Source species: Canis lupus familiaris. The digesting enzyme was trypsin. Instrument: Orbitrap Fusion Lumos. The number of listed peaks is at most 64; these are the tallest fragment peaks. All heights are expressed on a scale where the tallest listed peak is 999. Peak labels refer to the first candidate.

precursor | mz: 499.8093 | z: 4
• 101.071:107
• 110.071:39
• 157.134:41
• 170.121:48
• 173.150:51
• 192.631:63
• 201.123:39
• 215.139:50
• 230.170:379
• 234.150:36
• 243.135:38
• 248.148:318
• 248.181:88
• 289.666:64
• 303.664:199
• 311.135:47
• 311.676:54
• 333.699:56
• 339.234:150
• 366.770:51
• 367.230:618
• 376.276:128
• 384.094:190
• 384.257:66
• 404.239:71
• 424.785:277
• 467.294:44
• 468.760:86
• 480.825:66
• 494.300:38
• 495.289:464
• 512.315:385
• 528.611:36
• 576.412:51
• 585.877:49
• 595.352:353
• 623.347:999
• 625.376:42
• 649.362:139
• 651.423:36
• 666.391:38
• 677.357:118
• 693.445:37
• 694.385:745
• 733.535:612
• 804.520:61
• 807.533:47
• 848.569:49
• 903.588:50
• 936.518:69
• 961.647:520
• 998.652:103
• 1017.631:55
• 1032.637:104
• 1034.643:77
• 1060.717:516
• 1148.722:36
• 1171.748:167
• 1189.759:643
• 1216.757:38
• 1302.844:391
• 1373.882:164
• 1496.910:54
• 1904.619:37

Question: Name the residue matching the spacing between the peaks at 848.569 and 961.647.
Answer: The match is leucine or isoleucine (L/I): gap 113.078, residue mass 113.084.

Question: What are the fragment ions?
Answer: 376.276 (y1+ +K(tmt)) | 733.535 (y2+ +K(tmt)) | 848.569 (y3+ +D) | 424.785 (y3++) | 961.647 (y4+ +I) | 1060.717 (y5+ +V) | 1189.759 (y6+ +E) | 1302.844 (y7+ +L) | 1373.882 (y8+ +A) | 367.230 (b1+ +(tmt)-H) | 495.289 (b2+ +Q) | 248.148 (b2++) | 623.347 (b3+ +Q) | 694.385 (b4+ +A) | 404.239 (b5++ +L) | 936.518 (b6+ +E) | 468.760 (b6++) | 1171.748 (y6-H2O+) | 303.664 (b3-NH3++) | 677.357 (b4-NH3+) | 339.234 (a1+) | 467.294 (a2+) | 595.352 (a3+) | 666.391 (a4+) | 215.139 (LE-CO internal) | 243.135 (LE internal) | 101.071 (immonium Q) | 110.071 (immonium H) | 230.170 (cleaved tag)

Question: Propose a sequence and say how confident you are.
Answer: (tmt)-HQQALEVIDK(tmt)K(tmt) - 99%

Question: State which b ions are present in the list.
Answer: b1, b2, b3, b4, b5 and b6.

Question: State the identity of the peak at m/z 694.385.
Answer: For m/z 694.385, the assignment is b4+: the first 4 residues (HQQA), charge 1+.

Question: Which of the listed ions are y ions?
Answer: y1, y2, y3, y4, y5, y6, y7 and y8.

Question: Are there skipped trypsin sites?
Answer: It contains 1, located after K10.